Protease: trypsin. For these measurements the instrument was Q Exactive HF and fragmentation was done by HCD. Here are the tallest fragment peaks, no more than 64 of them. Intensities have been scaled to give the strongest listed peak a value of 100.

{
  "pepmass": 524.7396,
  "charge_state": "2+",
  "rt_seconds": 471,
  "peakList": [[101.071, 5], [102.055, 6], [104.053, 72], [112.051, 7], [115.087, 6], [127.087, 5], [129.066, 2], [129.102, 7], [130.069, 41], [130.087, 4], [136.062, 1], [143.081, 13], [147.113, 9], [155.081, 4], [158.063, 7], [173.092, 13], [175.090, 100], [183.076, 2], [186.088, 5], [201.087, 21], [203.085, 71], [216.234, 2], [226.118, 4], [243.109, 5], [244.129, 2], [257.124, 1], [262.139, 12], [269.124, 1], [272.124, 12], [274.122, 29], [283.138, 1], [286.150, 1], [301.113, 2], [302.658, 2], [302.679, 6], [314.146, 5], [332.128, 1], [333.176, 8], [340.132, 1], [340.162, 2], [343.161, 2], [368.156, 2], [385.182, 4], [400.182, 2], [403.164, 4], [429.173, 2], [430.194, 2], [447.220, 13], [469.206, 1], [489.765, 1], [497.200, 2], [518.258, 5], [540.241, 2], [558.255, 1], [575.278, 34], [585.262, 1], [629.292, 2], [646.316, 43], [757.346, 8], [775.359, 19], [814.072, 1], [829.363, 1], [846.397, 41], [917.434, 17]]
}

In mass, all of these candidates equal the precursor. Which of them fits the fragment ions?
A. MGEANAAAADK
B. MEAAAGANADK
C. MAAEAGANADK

MAAEAGANADK, candidate C.

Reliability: high, 99%
Explained peaks:
101.071	int(AG-28)
102.055	imm. E
104.053	imm. M
115.087	int(AA-28)
129.066	int(AG)
129.102	y1-18
130.087	y1-17
143.081	int(AA)
147.113	y1
173.092	int(AE-28)
175.090	a2
183.076	int(AE-18)
186.088	int(AN)
201.087	int(AE)
203.085	b2
243.109	int(GAN)
244.129	y2-18
257.124	int(ANA)
262.139	y2
272.124	int(AAE)
274.122	b3
301.113	int(NAD)
314.146	int(AGAN)
333.176	y3
343.161	int(AAEA)
403.164	b4
430.194	y4-17
447.220	y4
518.258	y5
558.255	y6-17
575.278	y6
629.292	y7-17
646.316	y7
757.346	y8-18
775.359	y8
829.363	y9-17
846.397	y9
917.434	y10